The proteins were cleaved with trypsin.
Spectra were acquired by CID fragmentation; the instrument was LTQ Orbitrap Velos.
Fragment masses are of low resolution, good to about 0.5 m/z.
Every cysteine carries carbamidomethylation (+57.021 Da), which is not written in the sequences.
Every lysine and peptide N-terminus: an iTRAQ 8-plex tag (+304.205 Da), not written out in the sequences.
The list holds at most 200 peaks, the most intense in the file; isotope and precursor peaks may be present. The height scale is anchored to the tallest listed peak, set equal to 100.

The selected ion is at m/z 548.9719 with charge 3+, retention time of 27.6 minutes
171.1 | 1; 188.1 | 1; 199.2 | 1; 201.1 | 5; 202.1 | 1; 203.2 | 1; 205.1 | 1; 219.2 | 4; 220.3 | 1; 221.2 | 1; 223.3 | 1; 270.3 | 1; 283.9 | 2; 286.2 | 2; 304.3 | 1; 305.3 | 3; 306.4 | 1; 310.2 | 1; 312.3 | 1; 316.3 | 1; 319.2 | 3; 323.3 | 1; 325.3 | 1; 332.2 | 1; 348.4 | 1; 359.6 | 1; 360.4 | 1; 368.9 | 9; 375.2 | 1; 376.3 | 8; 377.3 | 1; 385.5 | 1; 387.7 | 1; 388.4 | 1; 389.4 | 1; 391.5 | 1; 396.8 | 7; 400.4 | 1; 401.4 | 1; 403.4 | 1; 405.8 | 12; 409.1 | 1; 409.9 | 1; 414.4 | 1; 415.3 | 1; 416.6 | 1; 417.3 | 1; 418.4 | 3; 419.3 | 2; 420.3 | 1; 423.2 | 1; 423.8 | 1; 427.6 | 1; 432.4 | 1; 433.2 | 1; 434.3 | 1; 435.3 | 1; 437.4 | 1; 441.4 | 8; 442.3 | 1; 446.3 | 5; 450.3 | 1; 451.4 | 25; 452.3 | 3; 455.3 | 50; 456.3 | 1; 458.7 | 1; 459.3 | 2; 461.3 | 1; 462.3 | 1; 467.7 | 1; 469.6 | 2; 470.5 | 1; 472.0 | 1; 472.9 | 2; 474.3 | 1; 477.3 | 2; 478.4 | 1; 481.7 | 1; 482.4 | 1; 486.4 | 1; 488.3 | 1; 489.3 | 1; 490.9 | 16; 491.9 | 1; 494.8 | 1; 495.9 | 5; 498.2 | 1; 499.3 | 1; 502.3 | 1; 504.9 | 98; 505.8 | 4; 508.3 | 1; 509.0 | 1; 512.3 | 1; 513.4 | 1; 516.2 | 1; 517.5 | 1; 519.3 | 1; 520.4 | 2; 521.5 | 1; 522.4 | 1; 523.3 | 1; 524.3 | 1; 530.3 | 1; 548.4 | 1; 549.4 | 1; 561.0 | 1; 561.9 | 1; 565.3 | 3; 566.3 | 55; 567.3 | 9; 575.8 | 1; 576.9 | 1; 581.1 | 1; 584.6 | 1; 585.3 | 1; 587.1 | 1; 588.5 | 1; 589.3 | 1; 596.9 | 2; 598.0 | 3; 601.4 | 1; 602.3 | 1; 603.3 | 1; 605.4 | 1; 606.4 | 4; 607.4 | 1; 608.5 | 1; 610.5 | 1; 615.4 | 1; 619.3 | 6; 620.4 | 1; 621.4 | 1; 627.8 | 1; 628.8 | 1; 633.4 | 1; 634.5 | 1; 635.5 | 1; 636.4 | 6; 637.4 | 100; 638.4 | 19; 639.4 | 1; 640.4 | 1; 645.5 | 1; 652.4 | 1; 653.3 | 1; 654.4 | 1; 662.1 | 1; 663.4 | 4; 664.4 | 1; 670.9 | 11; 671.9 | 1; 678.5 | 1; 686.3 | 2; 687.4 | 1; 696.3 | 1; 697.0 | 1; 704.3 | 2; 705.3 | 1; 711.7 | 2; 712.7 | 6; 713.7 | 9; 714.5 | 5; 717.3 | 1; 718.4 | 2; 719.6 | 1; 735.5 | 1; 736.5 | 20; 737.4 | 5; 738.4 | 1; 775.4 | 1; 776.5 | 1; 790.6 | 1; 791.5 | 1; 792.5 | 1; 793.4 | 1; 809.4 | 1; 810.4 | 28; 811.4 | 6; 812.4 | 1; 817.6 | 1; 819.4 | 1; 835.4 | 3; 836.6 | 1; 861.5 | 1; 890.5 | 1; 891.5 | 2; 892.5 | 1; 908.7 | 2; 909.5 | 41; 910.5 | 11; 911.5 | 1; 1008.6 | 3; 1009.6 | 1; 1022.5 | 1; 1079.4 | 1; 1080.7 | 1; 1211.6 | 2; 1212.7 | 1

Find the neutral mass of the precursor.
1643.894 Da; that is (m/z − 1.00728) times 3.

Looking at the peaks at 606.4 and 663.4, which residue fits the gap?
Between the peaks lies a gap of 57.0, matching glycine (G), for which the residue mass is 57.0.

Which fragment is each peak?
- 451.4: y1
- 566.3: y2
- 637.4: y3
- 319.2: y3^2+
- 736.5: y4
- 368.9: y4^2+
- 835.4: y5
- 418.4: y5^2+
- 376.3: b1
- 477.3: b2
- 606.4: b3
- 663.4: b4
- 810.4: b5
- 405.8: b5^2+
- 909.5: b6
- 455.3: b6^2+
- 1008.6: b7
- 504.9: b7^2+
- 598.0: b9^2+
- 396.8: b5-18^2+
- 446.3: b6-18^2+
- 495.9: b7-18^2+
- 377.3: b1 isotope
- 452.3: y1 isotope
- 478.4: b2 isotope
- 567.3: y2 isotope
- 607.4: b3 isotope
- 638.4: y3 isotope
- 664.4: b4 isotope
- 737.4: y4 isotope
- 811.4: b5 isotope
- 836.6: y5 isotope
- 910.5: b6 isotope
- 1009.6: b7 isotope

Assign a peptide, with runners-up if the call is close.
ATEGM[Oxidation]VVADK (prob. 99%)

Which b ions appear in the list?
b1, b2, b3, b4, b5, b6, b7 and b9.

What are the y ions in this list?
y1, y2, y3, y4 and y5.

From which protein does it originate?
Proteasome subunit beta type-7 (Psmb7, Q9JHW0, Rattus norvegicus), residues 63 to 72.

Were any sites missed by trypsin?
There are none.